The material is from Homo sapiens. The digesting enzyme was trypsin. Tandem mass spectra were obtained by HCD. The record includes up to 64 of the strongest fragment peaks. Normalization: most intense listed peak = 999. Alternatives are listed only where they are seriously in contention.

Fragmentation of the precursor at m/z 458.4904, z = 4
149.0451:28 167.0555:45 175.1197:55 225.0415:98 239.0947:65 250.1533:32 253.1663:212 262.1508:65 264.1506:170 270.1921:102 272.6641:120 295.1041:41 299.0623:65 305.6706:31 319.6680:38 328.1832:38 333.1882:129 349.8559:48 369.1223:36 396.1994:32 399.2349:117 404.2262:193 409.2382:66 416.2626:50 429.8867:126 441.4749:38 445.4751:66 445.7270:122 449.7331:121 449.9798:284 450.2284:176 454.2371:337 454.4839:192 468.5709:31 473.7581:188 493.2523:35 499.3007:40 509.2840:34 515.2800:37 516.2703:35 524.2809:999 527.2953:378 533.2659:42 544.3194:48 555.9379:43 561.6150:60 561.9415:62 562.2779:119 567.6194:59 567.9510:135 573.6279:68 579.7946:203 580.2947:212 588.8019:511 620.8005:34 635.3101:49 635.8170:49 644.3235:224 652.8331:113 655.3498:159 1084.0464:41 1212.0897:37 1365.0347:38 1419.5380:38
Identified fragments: 524.2809 (y9++), 588.8019 (y10++), 527.2953 (b4+), 454.2371 (precursor-NH3++++), 253.1663 (b2-NH3+), 580.2947 (y10-NH3++), 579.7946 (y10-H2O++), 404.2262 (y4+), 454.4839 (precursor-NH3++++ isotope), 473.7581 (y8++), 264.1506 (b4++), 655.3498 (b5+), 333.1882 (y3+), 399.2349 (b3+), 652.8331 (y11++), 270.1921 (b2+), 409.2382 (y7++), 262.1508 (y2+), 175.1197 (y1+), 349.8559 (y9+++), 533.2659 (y5+), 499.3007 (a4+), 319.6680 (b5-NH3++), 328.1832 (b5++), 515.2800 (y9-H2O++), 509.2840 (b4-H2O+)
Possible peptides:
#1 LREQQETERKEAASR (99%)
Modifications: none; Calculated mass: 1829.9344 Da; Precursor mass error: -1.0 ppm; Share of listed intensity explained: 63%; Taxon: Homo sapiens; Order not fixed by the main ion series: L1-R2, R9-K10